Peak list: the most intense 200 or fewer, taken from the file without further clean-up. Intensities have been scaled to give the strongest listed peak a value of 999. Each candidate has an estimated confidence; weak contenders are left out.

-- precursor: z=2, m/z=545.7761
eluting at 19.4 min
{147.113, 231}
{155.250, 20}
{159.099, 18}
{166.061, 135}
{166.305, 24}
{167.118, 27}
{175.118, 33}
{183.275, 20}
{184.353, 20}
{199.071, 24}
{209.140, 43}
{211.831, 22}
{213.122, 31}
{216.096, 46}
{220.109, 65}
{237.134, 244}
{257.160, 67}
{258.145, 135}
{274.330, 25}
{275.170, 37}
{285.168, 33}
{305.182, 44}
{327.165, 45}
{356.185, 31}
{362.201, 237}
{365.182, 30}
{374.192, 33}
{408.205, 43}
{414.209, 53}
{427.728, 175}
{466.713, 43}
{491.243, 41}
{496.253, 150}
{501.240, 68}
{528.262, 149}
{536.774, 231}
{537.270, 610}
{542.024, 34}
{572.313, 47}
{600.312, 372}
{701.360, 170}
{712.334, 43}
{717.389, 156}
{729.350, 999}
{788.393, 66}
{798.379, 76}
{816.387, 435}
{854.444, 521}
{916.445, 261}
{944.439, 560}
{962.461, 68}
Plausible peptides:
1) RQESVESQK	almost certain
PTMs: none; Chemical formula: C43H75N15O18; Theoretical neutral mass: 1089.5415 Da; Matched intensity: 68%; Bonds covered: 7 of 8; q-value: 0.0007; Order not shown by the fragments: R1-Q2
Peaks accounted for: y1+ at 147.11, y2+ at 275.17, y3+ at 362.20, y4+ at 491.24, b2+ at 285.17, b3+ at 414.21, b4+ at 501.24, b5+ at 600.31, b6+ at 729.35, b6++ at 365.18, b7+ at 816.39, b8+ at 944.44, y2-H2O+ at 257.16, y2-NH3+ at 258.15, y5-H2O+ at 572.31, y7-H2O+ at 788.39, y8-H2O+ at 916.45, b6-NH3+ at 712.33, b7-H2O+ at 798.38, a6+ at 701.36, prec-H2O++ at 536.77, prec-NH3++ at 537.27, SQ internal at 216.10

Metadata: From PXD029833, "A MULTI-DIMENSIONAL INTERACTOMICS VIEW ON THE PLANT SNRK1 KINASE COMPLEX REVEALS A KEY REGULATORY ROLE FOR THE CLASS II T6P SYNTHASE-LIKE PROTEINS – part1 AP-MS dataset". Species sampled: Arabidopsis thaliana. The protease here was trypsin.